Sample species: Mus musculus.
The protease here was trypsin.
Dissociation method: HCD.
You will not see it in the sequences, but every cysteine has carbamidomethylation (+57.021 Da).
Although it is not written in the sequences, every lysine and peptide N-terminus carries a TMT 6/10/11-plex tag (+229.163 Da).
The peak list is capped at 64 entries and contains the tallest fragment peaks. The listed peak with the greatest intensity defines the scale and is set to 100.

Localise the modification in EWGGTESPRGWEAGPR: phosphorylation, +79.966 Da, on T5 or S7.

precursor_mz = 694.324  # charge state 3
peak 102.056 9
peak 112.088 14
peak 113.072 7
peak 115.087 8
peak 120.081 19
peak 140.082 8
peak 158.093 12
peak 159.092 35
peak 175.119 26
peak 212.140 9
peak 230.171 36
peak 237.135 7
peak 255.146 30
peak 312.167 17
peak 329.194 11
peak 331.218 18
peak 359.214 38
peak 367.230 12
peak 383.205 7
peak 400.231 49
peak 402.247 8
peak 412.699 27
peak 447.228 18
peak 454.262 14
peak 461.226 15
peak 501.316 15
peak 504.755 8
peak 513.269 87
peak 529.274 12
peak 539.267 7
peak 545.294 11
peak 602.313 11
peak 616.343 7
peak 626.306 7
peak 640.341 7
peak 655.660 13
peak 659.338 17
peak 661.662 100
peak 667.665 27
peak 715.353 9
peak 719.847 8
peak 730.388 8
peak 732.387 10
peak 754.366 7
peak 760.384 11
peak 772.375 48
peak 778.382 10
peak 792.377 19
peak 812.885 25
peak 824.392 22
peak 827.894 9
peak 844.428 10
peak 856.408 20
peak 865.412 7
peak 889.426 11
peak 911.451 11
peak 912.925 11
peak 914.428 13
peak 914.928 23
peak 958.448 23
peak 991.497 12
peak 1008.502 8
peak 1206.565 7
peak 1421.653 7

A modification at S7 accounts for b5 at 760.384 and b6 at 889.426, whereas one at T5 does not. The peptide is EWGGTES[Phospho]PRGWEAGPR; the site is S7.

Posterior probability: 99%
Ion assignments:
- 661.662: precursor-H3PO4+++
- 513.269: y9++
- 400.231: y4
- 772.375: y7
- 359.214: b1
- 230.171: whole tag
- 159.092: W immonium
- 255.146: y2-NH3
- 175.119: y1
- 812.885: y15-H3PO4++
- 958.448: b7-H3PO4
- 856.408: b14-H3PO4++
- 792.377: b12-H3PO4++
- 331.218: a1
- 659.338: b4
- 312.167: y3-NH3
- 112.088: R-NH3 immonium
- 529.274: y5
- 158.093: y1-NH3
- 545.294: b2
- 329.194: y3
- 602.313: b3
- 760.384: b5
- 889.426: b6
- 911.451: y8-NH3
- 732.387: a5
- 102.056: E immonium
- 715.353: y6
- 827.894: b13-H3PO4++
- 504.755: y9-NH3++
- 719.847: y14-H3PO4++
- 1008.502: y9-NH3
- 626.306: internal PRGWE
- 383.205: y4-NH3
- 754.366: y7-H2O